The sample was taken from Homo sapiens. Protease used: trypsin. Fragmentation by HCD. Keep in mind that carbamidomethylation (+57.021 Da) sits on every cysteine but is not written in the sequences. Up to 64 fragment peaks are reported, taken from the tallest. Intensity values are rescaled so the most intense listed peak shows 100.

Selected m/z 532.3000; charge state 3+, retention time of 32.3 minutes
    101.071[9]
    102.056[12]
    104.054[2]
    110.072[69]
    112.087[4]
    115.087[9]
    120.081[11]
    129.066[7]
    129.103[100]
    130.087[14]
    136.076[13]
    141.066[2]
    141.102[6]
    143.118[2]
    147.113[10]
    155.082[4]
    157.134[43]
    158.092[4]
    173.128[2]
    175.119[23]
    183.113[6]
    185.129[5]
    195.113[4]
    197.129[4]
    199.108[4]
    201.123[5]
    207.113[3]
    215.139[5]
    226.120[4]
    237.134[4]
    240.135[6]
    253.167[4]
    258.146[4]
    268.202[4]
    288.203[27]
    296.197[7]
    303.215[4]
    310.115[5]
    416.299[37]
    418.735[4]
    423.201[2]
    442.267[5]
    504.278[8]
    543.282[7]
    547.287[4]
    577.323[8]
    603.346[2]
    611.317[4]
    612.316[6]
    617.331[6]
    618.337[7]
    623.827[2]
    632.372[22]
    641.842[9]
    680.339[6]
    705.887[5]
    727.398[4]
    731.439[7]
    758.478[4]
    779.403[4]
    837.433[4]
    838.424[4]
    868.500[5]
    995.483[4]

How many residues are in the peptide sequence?
Number of residues: 14.

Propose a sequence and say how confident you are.
AIKELGDHVTN[+0.9840]LRK
Match probability: 0.99

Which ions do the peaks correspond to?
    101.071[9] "?"
    102.056[12] "imm. E"
    104.054[2] "?"
    110.072[69] "imm. H"
    112.087[4] "imm. R-NH3"
    115.087[9] "?"
    120.081[11] "?"
    129.066[7] "?"
    129.103[100] "y1-H2O"
    130.087[14] "y1-NH3"
    136.076[13] "?"
    141.066[2] "?"
    141.102[6] "?"
    143.118[2] "?"
    147.113[10] "y1"
    155.082[4] "?"
    157.134[43] "a2"
    158.092[4] "?"
    173.128[2] "int(VT-CO)"
    175.119[23] "?"
    183.113[6] "int(VT-H2O)"
    185.129[5] "b2"
    195.113[4] "?"
    197.129[4] "?"
    199.108[4] "?"
    201.123[5] "int(VT)"
    207.113[3] "?"
    215.139[5] "?"
    226.120[4] "?"
    237.134[4] "int(HV)"
    240.135[6] "int(KE-H2O)"
    253.167[4] "?"
    258.146[4] "int(KE)"
    268.202[4] "?"
    288.203[27] "?"
    296.197[7] "b3-NH3"
    303.215[4] "y2"
    310.115[5] "int(GDH)"
    416.299[37] "y3"
    418.735[4] "?"
    423.201[2] "int(LGDH)"
    442.267[5] "b4"
    504.278[8] "?"
    543.282[7] "?"
    547.287[4] "?"
    577.323[8] "y10(2+)"
    603.346[2] "?"
    611.317[4] "?"
    612.316[6] "?"
    617.331[6] "?"
    618.337[7] "?"
    623.827[2] "?"
    632.372[22] "y5"
    641.842[9] "y11(2+)"
    680.339[6] "?"
    705.887[5] "y12(2+)"
    727.398[4] "b7"
    731.439[7] "y6"
    758.478[4] "?"
    779.403[4] "?"
    837.433[4] "?"
    838.424[4] "?"
    868.500[5] "y7"
    995.483[4] "?"

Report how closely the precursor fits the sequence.
With a calculated m/z of 532.3019, the error comes to -3.6 ppm.

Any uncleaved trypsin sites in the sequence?
n = 2; after K3 and R13.

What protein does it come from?
Ferritin heavy chain (FTH1, P02794), residues 145 to 158.

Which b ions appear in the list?
b2, b4 and b7.